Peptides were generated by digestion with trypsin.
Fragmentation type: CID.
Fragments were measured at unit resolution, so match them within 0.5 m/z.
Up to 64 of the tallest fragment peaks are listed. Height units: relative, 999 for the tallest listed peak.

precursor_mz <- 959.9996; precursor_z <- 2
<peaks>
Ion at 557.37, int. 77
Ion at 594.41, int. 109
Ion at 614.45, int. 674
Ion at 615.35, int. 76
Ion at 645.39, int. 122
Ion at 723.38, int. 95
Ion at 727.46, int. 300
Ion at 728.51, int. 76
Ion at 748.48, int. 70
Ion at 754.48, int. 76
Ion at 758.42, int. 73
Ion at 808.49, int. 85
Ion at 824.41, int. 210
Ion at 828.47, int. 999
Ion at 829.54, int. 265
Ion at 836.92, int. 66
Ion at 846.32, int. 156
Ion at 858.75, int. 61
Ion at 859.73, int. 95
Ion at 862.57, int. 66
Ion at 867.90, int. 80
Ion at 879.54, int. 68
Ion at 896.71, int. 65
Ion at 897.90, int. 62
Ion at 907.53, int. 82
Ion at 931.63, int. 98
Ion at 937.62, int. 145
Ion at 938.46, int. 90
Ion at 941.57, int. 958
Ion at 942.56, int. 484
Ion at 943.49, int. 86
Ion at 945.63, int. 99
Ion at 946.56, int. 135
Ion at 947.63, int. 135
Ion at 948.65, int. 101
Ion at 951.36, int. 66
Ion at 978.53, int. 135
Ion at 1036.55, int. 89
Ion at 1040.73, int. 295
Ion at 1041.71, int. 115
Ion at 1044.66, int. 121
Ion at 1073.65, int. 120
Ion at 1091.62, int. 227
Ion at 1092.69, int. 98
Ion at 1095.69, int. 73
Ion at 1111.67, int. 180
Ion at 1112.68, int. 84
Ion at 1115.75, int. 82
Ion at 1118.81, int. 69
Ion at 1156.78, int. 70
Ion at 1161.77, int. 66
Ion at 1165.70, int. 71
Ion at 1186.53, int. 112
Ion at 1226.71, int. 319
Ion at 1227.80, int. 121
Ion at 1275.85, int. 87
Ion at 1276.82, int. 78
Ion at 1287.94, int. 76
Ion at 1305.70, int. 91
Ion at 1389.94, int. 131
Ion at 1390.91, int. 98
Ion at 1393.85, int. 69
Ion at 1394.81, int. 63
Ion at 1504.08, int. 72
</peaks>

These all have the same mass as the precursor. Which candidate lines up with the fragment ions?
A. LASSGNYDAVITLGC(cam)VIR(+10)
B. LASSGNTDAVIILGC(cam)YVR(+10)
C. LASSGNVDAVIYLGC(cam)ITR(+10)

(A)
Looking at matched b and y ions, we get 17 for A, 4 for B and 5 for C.

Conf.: 99%
Ions assigned: 557.37 y(4); 614.45 y(5); 615.35 y(5)+i; 727.46 y(6); 728.51 y(6)+i; 808.49 b(8); 824.41 y(15)(2+); 828.47 y(7); 829.54 y(7)+i; 867.90 y(16)(2+); 879.54 b(9); 941.57 y(8); 942.56 y(8)+i; 978.53 b(10); 1040.73 y(9); 1041.71 y(9)+i; 1073.65 b(11)-18; 1091.62 b(11); 1092.69 b(11)+i; 1111.67 y(10); 1112.68 y(10)+i; 1226.71 y(11); 1227.80 y(11)+i; 1305.70 b(13); 1389.94 y(12); 1390.91 y(12)+i